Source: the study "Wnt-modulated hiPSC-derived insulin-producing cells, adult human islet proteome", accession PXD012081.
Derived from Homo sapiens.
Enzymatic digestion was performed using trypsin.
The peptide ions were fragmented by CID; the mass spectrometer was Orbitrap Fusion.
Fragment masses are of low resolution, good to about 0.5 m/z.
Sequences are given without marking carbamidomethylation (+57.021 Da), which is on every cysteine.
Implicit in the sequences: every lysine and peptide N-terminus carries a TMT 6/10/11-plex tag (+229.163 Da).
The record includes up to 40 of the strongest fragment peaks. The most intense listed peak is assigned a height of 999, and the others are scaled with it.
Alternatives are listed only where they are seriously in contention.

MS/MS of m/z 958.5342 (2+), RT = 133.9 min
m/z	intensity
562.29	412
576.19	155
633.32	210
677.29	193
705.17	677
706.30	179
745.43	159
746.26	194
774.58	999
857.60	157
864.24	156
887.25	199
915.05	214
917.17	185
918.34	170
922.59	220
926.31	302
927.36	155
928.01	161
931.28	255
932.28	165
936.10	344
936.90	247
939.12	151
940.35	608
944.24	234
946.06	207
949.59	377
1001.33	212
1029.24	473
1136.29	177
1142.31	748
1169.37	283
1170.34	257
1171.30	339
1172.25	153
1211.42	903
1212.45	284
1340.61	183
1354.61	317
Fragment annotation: y(3) +VSK at 562.29, y(4) +D at 677.29, y(6) +IP at 887.25, y(7) +N at 1001.33, y(9) +PL at 1211.42, y(10) +E at 1340.61, b(3) +NTM at 576.19, b(4) +E at 705.17, b(6) +PL at 915.05, b(7) +N at 1029.24, b(8) +I at 1142.31, b(10) +PD at 1354.61, precursor-H2O 2+ at 949.59, b(4) isotope at 706.30, y(9) isotope at 1212.45
Interpretation: NTMEPLNIPDVSK (prob. 99%)
Mods: only the fixed ones
Calculated monoisotopic mass: 1915.0490 Da
Mass error: +2.5 ppm
Explained intensity: 46%
Backbone bonds with an ion: 7 of 12
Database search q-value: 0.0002
Protein: cGMP-specific 3',5'-cyclic phosphodiesterase (PDE5A, O76074)
Position in protein: 417-429
Protein's organism: Homo sapiens
Precursor neutral mass: 1915.054 Da
Order not fixed by the main ion series: N1-M3, P5-L6, V11-K13